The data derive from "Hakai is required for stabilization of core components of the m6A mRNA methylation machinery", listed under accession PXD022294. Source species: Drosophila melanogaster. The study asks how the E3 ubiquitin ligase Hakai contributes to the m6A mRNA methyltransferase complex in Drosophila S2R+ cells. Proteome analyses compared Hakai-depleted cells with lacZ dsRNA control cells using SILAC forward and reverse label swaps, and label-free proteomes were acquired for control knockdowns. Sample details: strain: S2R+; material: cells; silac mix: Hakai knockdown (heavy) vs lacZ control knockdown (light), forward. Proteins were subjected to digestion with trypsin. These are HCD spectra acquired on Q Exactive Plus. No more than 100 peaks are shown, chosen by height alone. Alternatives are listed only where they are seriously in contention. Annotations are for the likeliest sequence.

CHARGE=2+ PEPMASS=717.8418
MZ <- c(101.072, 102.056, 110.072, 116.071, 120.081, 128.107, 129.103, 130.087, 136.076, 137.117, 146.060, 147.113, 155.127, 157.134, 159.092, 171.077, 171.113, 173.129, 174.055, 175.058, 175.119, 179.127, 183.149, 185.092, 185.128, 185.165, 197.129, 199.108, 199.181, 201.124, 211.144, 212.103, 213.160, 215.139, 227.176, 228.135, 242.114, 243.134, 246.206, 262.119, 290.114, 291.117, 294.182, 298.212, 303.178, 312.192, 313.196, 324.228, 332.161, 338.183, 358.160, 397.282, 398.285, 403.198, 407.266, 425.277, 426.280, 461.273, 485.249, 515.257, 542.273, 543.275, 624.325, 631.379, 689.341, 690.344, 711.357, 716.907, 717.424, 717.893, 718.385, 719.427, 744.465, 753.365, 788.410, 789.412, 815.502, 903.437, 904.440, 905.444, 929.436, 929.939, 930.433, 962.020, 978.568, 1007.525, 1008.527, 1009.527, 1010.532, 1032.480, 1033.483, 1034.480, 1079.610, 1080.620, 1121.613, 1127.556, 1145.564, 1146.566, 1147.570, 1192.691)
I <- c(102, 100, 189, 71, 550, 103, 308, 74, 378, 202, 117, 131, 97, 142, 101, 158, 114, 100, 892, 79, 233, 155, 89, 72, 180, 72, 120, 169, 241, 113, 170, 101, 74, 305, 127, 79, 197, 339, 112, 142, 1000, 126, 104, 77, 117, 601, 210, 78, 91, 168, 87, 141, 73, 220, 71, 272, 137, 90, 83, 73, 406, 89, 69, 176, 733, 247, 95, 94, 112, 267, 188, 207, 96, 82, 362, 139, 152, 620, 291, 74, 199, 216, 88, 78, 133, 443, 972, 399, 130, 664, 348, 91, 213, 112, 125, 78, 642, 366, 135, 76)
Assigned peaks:
| m/z | ion |
|---|---|
| 102.056 | immonium E |
| 120.081 | immonium F |
| 136.076 | immonium Y |
| 159.092 | immonium W |
| 175.119 | y1 |
| 262.119 | a2 |
| 290.114 | b2 |
| 291.117 | b2 isotope |
| 338.183 | y2 |
| 358.160 | LED internal |
| 403.198 | b3 |
| 485.249 | y3 |
| 542.273 | y4 |
| 543.275 | y4 isotope |
| 689.341 | y5 |
| 690.344 | y5 isotope |
| 788.410 | y6 |
| 789.412 | y6 isotope |
| 903.437 | y7 |
| 904.440 | y7 isotope |
| 905.444 | y7 2nd isotope |
| 1032.480 | y8 |
| 1033.483 | y8 isotope |
| 1034.480 | y8 2nd isotope |
| 1127.556 | y9-H2O |
| 1145.564 | y9 |
| 1146.566 | y9 isotope |
| 1147.570 | y9 2nd isotope |
Top candidate: AW[Dioxidation]LEDVFGFYR
P(correct): 90%
Modified residues: dioxidation on W2
Formula: C69H91N15O19
Calculated monoisotopic mass: 1433.6616 Da
Matched intensity: 40%
Cleavages seen: 9 of 10
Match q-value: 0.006
Protein: Uncharacterized protein, isoform B (Dmel\CG7737, A0A0B4LET0)
Protein's organism: Drosophila melanogaster
Neutral mass: 1433.669 Da
Order not shown by the fragments: A1-W2